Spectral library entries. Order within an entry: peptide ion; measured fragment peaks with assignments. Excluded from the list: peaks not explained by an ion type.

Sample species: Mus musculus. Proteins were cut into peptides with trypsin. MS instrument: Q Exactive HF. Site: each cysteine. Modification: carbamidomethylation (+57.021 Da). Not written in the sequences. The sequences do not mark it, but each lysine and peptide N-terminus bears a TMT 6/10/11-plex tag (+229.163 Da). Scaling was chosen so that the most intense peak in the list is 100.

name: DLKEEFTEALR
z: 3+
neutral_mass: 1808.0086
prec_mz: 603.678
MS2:
1) [102.055, 11.5] <imm E>
2) [112.087, 10.4] <imm R-NH3>
3) [120.081, 25.5] <imm F>
4) [158.093, 26.0] <y1-NH3>
5) [175.119, 97.2] <y1>
6) [230.170, 100.0] <tag ion>
7) [271.177, 8.9] <y2-NH3>
8) [345.197, 35.4] <b1>
9) [359.240, 25.4] <y3>
10) [430.286, 7.6] <a2>
11) [458.282, 9.2] <b2>
12) [472.795, 18.6] <b4++>
13) [537.317, 40.1] <b5++>
14) [610.851, 19.4] <b6++>
15) [652.369, 14.7] <b7-H2O++>
16) [661.373, 16.2] <b7++>
17) [716.892, 8.1] <b8-H2O++>
18) [725.897, 33.9] <b8++>
19) [732.917, 17.7] <y10++>
20) [736.400, 17.0] <y6>
21) [761.414, 13.3] <b9++>
22) [865.443, 14.4] <y7>
23) [994.484, 10.6] <y8>
Chance of being right: 99%

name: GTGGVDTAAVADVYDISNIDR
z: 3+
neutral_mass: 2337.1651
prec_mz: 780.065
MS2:
1) [112.087, 5.5] <imm R-NH3>
2) [136.076, 16.4] <imm Y>
3) [143.118, 13.5] <internal-AV-CO>
4) [158.092, 8.3] <y1-NH3>
5) [171.113, 14.1] <internal-AV>
6) [175.119, 75.4] <y1>
7) [187.108, 10.0] <internal-VD-CO>
8) [199.072, 35.2] <internal-DT-H2O>
9) [201.124, 7.1] <internal-IS>
10) [202.083, 12.4] <internal-SN>
11) [215.103, 6.9] <internal-VD>
12) [217.082, 5.2] <internal-DT>
13) [229.118, 5.6] <internal-DI>
14) [230.170, 8.1] <tag ion>
15) [273.119, 9.8] <y2-NH3>
16) [279.098, 8.8] <internal-YD>
17) [286.140, 17.2] <internal-VAD>
18) [290.146, 11.2] <y2>
19) [315.167, 6.7] <internal-ISN>
20) [378.166, 7.9] <internal-DVY>
21) [388.238, 5.5] <b2>
22) [403.229, 7.5] <y3>
23) [445.264, 10.3] <b3>
24) [493.194, 5.3] <internal-DVYD>
25) [500.246, 6.0] <y4-NH3>
26) [502.283, 66.8] <b4>
27) [517.273, 12.2] <y4>
28) [573.357, 19.0] <a5>
29) [587.277, 5.0] <y5-NH3>
30) [601.351, 73.9] <b5>
31) [604.305, 28.7] <y5>
32) [699.378, 5.9] <y6-H2O>
33) [700.366, 5.1] <y6-NH3>
34) [716.378, 100.0] <b6>
35) [789.431, 5.3] <a7>
36) [799.416, 52.8] <b7-H2O>
37) [817.427, 44.5] <b7>
38) [832.417, 24.5] <y7>
39) [860.467, 11.7] <a8>
40) [870.454, 6.7] <b8-H2O>
41) [888.463, 55.2] <b8>
42) [931.504, 9.3] <a9>
43) [959.501, 66.1] <b9>
44) [995.481, 38.6] <y8>
45) [1094.549, 18.9] <y9>
46) [1209.575, 18.8] <y10>
47) [1244.631, 8.7] <b12>
48) [1280.613, 16.9] <y11>
Chance of being right: 99%

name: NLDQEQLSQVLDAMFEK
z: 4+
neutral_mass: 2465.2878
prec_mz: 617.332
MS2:
1) [101.072, 26.1] <imm Q>
2) [102.056, 24.4] <imm E>
3) [104.053, 15.7] <imm M>
4) [120.081, 65.2] <imm F>
5) [216.098, 23.2] <internal-SQ>
6) [229.119, 9.4] <internal-LD>
7) [230.170, 76.3] <tag ion>
8) [240.098, 7.6] <internal-QE-H2O>
9) [244.093, 10.7] <internal-DQ>
10) [258.109, 8.7] <internal-QE>
11) [300.155, 5.6] <internal-LDA>
12) [315.166, 5.5] <internal-SQV>
13) [344.213, 16.4] <b1>
14) [376.276, 100.0] <y1>
15) [429.303, 6.6] <a2>
16) [457.298, 19.5] <b2>
17) [487.307, 10.2] <y2-H2O>
18) [505.319, 56.4] <y2>
19) [572.325, 64.4] <b3>
20) [652.388, 46.4] <y3>
21) [700.384, 37.4] <b4>
22) [783.427, 11.2] <y4>
23) [801.430, 8.3] <a5>
24) [829.427, 25.8] <b5>
25) [854.463, 6.9] <y5>
26) [929.492, 6.2] <a6>
27) [957.487, 35.8] <b6>
28) [969.494, 6.6] <y6>
29) [1070.569, 8.3] <b7>
30) [1139.581, 5.5] <b8-H2O>
Chance of being right: 99%

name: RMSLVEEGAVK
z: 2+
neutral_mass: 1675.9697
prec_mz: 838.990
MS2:
1) [230.170, 100.0] <tag ion>
2) [376.276, 60.5] <y1>
3) [386.272, 15.0] <b1>
4) [475.345, 10.0] <y2>
5) [500.286, 6.1] <b2-NH3>
6) [546.382, 5.3] <y3>
7) [566.307, 4.8] <b8++>
8) [587.318, 12.7] <b3-NH3>
9) [603.404, 16.5] <y4>
10) [700.402, 16.2] <b4-NH3>
11) [714.435, 4.2] <y5-H2O>
12) [732.447, 9.7] <y5>
13) [799.471, 12.1] <b5-NH3>
14) [829.989, 6.2] <precursor-H2O++>
15) [830.481, 34.1] <precursor-NH3++>
16) [861.489, 9.9] <y6>
17) [917.545, 6.1] <a6>
18) [928.514, 13.1] <b6-NH3>
19) [945.541, 13.6] <b6>
20) [960.562, 5.5] <y7>
21) [1046.592, 7.1] <a7>
22) [1057.557, 6.9] <b7-NH3>
23) [1074.580, 10.7] <b7>
24) [1114.573, 5.0] <b8-NH3>
25) [1160.680, 4.6] <y9>
26) [1174.646, 10.1] <a9>
27) [1185.619, 8.3] <b9-NH3>
28) [1202.641, 6.2] <b9>
29) [1273.717, 15.2] <a10>
30) [1284.685, 4.1] <b10-NH3>
31) [1291.711, 5.8] <y10>
32) [1301.710, 5.8] <b10>
Chance of being right: 90%

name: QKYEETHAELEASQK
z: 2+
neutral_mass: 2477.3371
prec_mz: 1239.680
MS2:
1) [110.072, 4.6] <imm H>
2) [230.170, 100.0] <tag ion>
3) [330.234, 7.6] <a1>
4) [358.229, 12.4] <b1>
5) [376.276, 31.0] <y1>
6) [486.324, 2.1] <y2-H2O>
7) [487.306, 4.2] <y2-NH3>
8) [504.335, 14.7] <y2>
9) [591.367, 24.3] <y3>
10) [662.404, 28.0] <y4>
11) [687.492, 9.3] <a2>
12) [687.875, 9.7] <b7++>
13) [715.488, 18.7] <b2>
14) [723.393, 5.6] <b8++>
15) [773.436, 2.6] <y5-H2O>
16) [774.423, 3.4] <y5-NH3>
17) [787.916, 12.9] <b9++>
18) [791.447, 12.2] <y5>
19) [844.458, 2.5] <b10++>
20) [844.958, 4.2] <b10++ 13C>
21) [850.555, 8.4] <a3>
22) [878.550, 10.3] <b3>
23) [904.532, 12.0] <y6>
24) [908.978, 4.0] <b11++>
25) [979.600, 6.1] <a4>
26) [1007.594, 13.8] <b4>
27) [1033.574, 7.4] <y7>
28) [1104.611, 10.8] <y8>
29) [1108.643, 7.0] <a5>
30) [1136.637, 15.6] <b5>
31) [1209.686, 5.6] <a6>
32) [1219.671, 3.2] <b6-H2O>
33) [1230.676, 2.3] <precursor-H2O++>
34) [1231.172, 5.6] <precursor-NH3++>
35) [1237.683, 8.7] <b6>
36) [1342.719, 4.0] <y10>
37) [1346.751, 5.4] <a7>
38) [1374.745, 9.4] <b7>
39) [1445.783, 4.4] <b8>
40) [1471.754, 2.2] <y11>
41) [1574.822, 5.5] <b9>
42) [1575.826, 6.5] <b9 13C>
43) [1687.910, 2.3] <b10>
44) [1816.949, 2.8] <b11>
45) [1817.957, 4.4] <b11 13C>
Chance of being right: 99%

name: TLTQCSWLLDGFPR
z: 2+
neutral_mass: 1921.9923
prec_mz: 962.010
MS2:
1) [101.072, 3.8] <imm Q>
2) [112.087, 5.4] <imm R-NH3>
3) [120.081, 13.6] <imm F>
4) [158.093, 7.0] <y1-NH3>
5) [159.092, 14.1] <imm W>
6) [175.119, 11.7] <y1>
7) [230.114, 2.4] <internal-TQ>
8) [230.170, 66.8] <tag ion>
9) [255.145, 43.6] <y2-NH3>
10) [272.172, 13.5] <y2>
11) [274.118, 3.2] <internal-SW>
12) [303.223, 14.1] <a1>
13) [331.218, 30.1] <b1>
14) [402.214, 2.7] <y3-NH3>
15) [416.308, 6.2] <a2>
16) [434.150, 2.9] <internal-CSW>
17) [444.303, 16.2] <b2>
18) [476.262, 100.0] <y4>
19) [517.356, 2.4] <a3>
20) [527.341, 4.2] <b3-H2O>
21) [545.350, 9.6] <b3>
22) [591.289, 4.9] <y5>
23) [645.417, 3.1] <a4>
24) [655.397, 2.7] <b4-H2O>
25) [673.412, 9.3] <b4>
26) [704.373, 3.6] <y6>
27) [805.445, 4.7] <a5>
28) [817.462, 3.6] <y7>
29) [833.440, 8.6] <b5>
30) [892.477, 2.7] <a6>
31) [902.463, 5.2] <b6-H2O>
32) [920.473, 14.2] <b6>
33) [1078.555, 7.0] <a7>
34) [1088.537, 2.8] <b7-H2O>
35) [1090.573, 4.4] <y9>
36) [1106.553, 7.1] <b7>
37) [1219.640, 3.6] <b8>
38) [1250.597, 2.5] <y10>
39) [1479.710, 4.1] <y12>
Chance of being right: 99%